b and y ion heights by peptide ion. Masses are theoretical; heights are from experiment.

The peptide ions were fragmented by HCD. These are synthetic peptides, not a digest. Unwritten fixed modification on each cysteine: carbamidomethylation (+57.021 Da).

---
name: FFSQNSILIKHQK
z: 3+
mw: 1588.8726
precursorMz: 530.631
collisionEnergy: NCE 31
mz: [147.113,275.171,295.144,412.230,540.325,540.830,648.375,653.409,721.909,766.493,879.577,966.609,1080.652]
intensity: [214,101,159,180,220,102,1000,160,334,307,85,111,107]
assignment: ["y(1)","y(2)","b(2)","y(3)","y(4)","y(9) 2+","y(11) 2+","y(5)","y(12) 2+","y(6)","y(7)","y(8)","y(9)"]

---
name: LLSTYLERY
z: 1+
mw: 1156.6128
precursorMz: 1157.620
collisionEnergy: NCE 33
mz: [227.175,314.207,338.182,415.255,467.225,578.318,580.309,691.403,743.372,820.445,844.420,931.452,976.546]
intensity: [233,111,1000,121,174,352,171,148,179,94,115,72,834]
assignment: ["b(2)","b(3)","y(2)","b(4)","y(3)","b(5)","y(4)","b(6)","y(5)","b(7)","y(6)","y(7)","b(8)"]

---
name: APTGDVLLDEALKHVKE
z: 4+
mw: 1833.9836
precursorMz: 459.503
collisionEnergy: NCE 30
mz: [148.060,169.097,256.645,270.145,276.155,320.692,327.166,356.861,375.224,377.235,394.556,412.753,442.193,477.274,512.283,534.788,541.262,556.305,588.656,591.330,640.378,647.872,654.346,697.406,753.462,754.920,783.430,824.499,953.541,1068.568]
intensity: [57,49,18,27,297,8,17,15,77,20,63,131,405,220,179,833,715,9,37,1000,146,175,212,20,86,19,26,92,53,57]
assignment: ["y(1)","b(2)","y(4) 2+","b(3)","y(2)","y(5) 2+","b(4)","y(9) 3+","y(3)","y(6) 2+","y(10) 3+","y(7) 2+","b(5)","y(8) 2+","y(4)","y(9) 2+","b(6)","y(15) 3+","y(16) 3+","y(10) 2+","y(5)","y(11) 2+","b(7)","y(12) 2+","y(6)","y(13) 2+","y(14) 2+","y(7)","y(8)","y(9)"]

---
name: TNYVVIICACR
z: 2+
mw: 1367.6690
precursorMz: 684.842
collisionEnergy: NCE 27
mz: [175.119,216.098,335.150,340.154,379.161,406.187,446.231,478.230,566.217,577.296,577.298,679.301,690.382,792.385,803.466,891.454,990.522,1153.586]
intensity: [27,517,35,5,594,59,14,268,253,117,117,419,55,709,7,1000,393,196]
assignment: ["y(1)","b(2)","y(2)","y(5) 2+","b(3)","y(3)","y(7) 2+","b(4)","y(4)","y(9) 2+","b(5)","y(5)","b(6)","y(6)","b(7)","y(7)","y(8)","y(9)"]

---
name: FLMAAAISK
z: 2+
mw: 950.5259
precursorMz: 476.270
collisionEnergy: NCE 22
mz: [147.113,234.145,261.160,346.194,347.229,392.200,402.736,418.266,463.237,489.303,560.340,605.312,691.381,804.465]
intensity: [22,20,479,72,13,37,28,25,17,80,238,19,1000,93]
assignment: ["y(1)","y(2)","b(2)","y(7) 2+","y(3)","b(3)","y(8) 2+","y(4)","b(4)","y(5)","y(6)","b(6)","y(7)","y(8)"]

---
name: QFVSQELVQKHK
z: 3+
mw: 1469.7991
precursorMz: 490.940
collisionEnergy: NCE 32
mz: [147.113,270.666,276.134,284.172,320.200,375.203,376.742,412.267,441.264,462.235,505.293,540.325,548.809,598.343,639.394,662.854,671.878,719.336,752.478,881.520,1009.579,1096.611]
intensity: [170,10,52,338,65,38,80,124,75,27,139,368,1000,370,434,85,50,11,243,249,14,36]
assignment: ["y(1)","y(4) 2+","b(2)","y(2)","y(5) 2+","b(3)","y(6) 2+","y(3)","y(7) 2+","b(4)","y(8) 2+","y(4)","y(9) 2+","y(10) 2+","y(5)","b(11) 2+","y(11) 2+","b(6)","y(6)","y(7)","y(8)","y(9)"]

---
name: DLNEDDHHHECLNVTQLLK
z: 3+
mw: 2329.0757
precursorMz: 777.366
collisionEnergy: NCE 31
mz: [147.113,229.118,260.197,343.161,373.281,472.204,501.340,557.221,602.387,621.742,677.861,701.456,702.258,746.390,758.299,814.920,815.321,839.317,864.855,872.433,915.379,928.583,929.947,976.375,979.408,994.468,1035.950,1051.490,1088.613,1217.656,1354.715]
intensity: [930,960,861,305,368,86,69,78,503,363,476,287,448,472,129,438,510,119,732,373,204,266,638,342,632,521,216,1000,382,296,256]
assignment: ["y(1)","b(2)","y(2)","b(3)","y(3)","b(4)","y(4)","b(9) 2+","y(5)","b(10) 2+","y(11) 2+","y(6)","b(6)","y(12) 2+","b(12) 2+","y(13) 2+","b(13) 2+","b(7)","b(14) 2+","y(14) 2+","b(15) 2+","y(8)","y(15) 2+","b(8)","b(16) 2+","y(16) 2+","b(17) 2+","y(17) 2+","y(9)","y(10)","y(11)"]

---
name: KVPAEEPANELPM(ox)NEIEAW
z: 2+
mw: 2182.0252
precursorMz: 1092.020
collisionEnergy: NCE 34
mz: [205.097,228.171,276.134,396.261,405.177,518.261,533.264,589.806,638.333,654.346,751.398,822.436,833.393,936.479,1005.435,1065.521,1178.605]
intensity: [497,175,281,59,54,24,74,36,42,385,40,89,145,94,232,252,1000]
assignment: ["y(1)","b(2)","y(2)","b(4)","y(3)","y(4)","b(10) 2+","b(11) 2+","b(12) 2+","b(6)","b(7)","b(8)","b(15) 2+","b(9)","y(8)","b(10)","b(11)"]

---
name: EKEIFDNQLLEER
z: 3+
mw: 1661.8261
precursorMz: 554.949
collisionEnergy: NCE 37
mz: [175.119,258.145,273.648,304.162,330.190,387.187,433.204,438.709,500.271,502.738,546.288,647.340,659.372,762.367,787.431,876.410,901.474,1004.468,1016.501,1163.569]
intensity: [243,57,21,424,4,103,426,7,59,5,1000,23,465,44,51,25,19,29,14,4]
assignment: ["y(1)","b(2)","y(4) 2+","y(2)","y(5) 2+","b(3)","y(3)","b(7) 2+","b(4)","b(8) 2+","y(4)","b(5)","y(5)","b(6)","y(6)","b(7)","y(7)","b(8)","y(8)","y(9)"]

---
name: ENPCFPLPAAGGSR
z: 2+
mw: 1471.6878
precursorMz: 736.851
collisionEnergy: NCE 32
mz: [175.119,244.093,308.164,341.146,376.194,413.233,447.231,486.767,501.176,518.268,615.308,615.321,648.245,728.405,825.458,972.526,1132.557,1229.609]
intensity: [20,59,26,15,29,12,25,29,15,15,441,441,21,34,1000,307,76,113]
assignment: ["y(1)","b(2)","y(7) 2+","b(3)","y(4)","y(9) 2+","y(5)","y(10) 2+","b(4)","y(6)","y(12) 2+","y(7)","b(5)","y(8)","y(9)","y(10)","y(11)","y(12)"]

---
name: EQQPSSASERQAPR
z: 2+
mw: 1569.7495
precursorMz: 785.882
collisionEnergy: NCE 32
mz: [175.119,258.108,272.172,343.209,386.167,471.267,593.302,627.369,657.331,721.361,1185.597,1299.592]
intensity: [59,191,137,92,143,127,333,197,177,1000,209,101]
assignment: ["y(1)","b(2)","y(2)","y(3)","b(3)","y(4)","y(11) 2+","y(5)","y(12) 2+","y(13) 2+","y(11)","b(12)"]

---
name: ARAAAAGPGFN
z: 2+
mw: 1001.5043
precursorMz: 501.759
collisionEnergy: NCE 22
mz: [133.061,228.146,280.129,285.161,299.183,333.688,337.151,362.198,370.220,434.203,435.733,441.257,466.241,491.225,512.294,562.262,569.315,633.299,666.368,704.336,723.390,775.373,870.458]
intensity: [241,44,122,32,18,128,5,542,116,349,1000,292,4,248,655,72,875,30,6,2,552,9,159]
assignment: ["y(1)","b(2)","y(2)","b(7) 2+","b(3)","b(8) 2+","y(3)","b(9) 2+","b(4)","y(4)","b(10) 2+","b(5)","y(10) 2+","y(5)","b(6)","y(6)","b(7)","y(7)","b(8)","y(8)","b(9)","y(9)","b(10)"]